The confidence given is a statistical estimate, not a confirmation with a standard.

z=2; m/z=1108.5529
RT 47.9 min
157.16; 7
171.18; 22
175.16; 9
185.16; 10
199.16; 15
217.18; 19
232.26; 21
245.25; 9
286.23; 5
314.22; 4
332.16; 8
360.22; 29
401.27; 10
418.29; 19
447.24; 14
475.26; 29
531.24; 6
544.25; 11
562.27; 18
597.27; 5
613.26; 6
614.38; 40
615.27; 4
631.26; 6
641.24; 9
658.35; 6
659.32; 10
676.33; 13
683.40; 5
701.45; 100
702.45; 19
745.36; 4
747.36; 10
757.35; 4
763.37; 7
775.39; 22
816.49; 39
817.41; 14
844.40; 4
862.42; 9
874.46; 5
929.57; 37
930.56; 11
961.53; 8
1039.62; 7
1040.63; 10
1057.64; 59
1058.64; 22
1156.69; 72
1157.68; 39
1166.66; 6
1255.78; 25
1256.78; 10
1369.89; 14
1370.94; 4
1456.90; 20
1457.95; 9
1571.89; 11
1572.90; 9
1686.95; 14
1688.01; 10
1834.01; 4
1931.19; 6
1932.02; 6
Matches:
  VVSPFDDSNVVQIDSPVWGR (prob. 99%)
Modified residues: none | Molecular formula: C99H150N26O32 | Error: +0.1 ppm | Source protein: Hexamerin 70b (Hex70b, Q6J4Q1) | Location: 619-638 | Observed mass: 2215.091 Da | Order taken from the database: P16-V17
Marked peaks: y6+ (701.45), y10+ (1156.69), y9+ (1057.64), y5+ (614.38), y10+ 13C (1157.68), y7+ (816.49), y8+ (929.57), y11+ (1255.78), a2+ (171.18), y9+ 13C (1058.64), y2+ (232.26), y13+ (1456.90), y3+ (418.29), y6+ 13C (702.45), b2+ (199.16), y12+ (1369.89), y15+ (1686.95), y7+ 13C (817.41), y8+ 13C (930.56), y14+ (1571.89), y3-NH3+ (401.27), y9-NH3+ (1040.63), y11+ 13C (1256.78), y15+ 13C (1688.01), y1+ (175.16), y14+ 13C (1572.90), y13+ 13C (1457.95), b9+ (961.53), y9-H2O+ (1039.62), y1-H2O+ (157.16), y17+ 13C (1932.02), y17+ (1931.19), b3+ (286.23), y6-H2O+ (683.40), y5-NH3+ (597.27), y5+ 13C (615.27), y16+ (1834.01), y12+ 13C (1370.94)

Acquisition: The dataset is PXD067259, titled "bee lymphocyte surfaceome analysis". The origin of the sample is Apis mellifera. Recorded for this sample: material: hemocytes; extract: cell-surface tryptic shaving peptides. Protein cleavage by trypsin. Peptides were fragmented with HCD and the spectra were recorded on Orbitrap Exploris 240. Fragment tolerance: 0.5 m/z.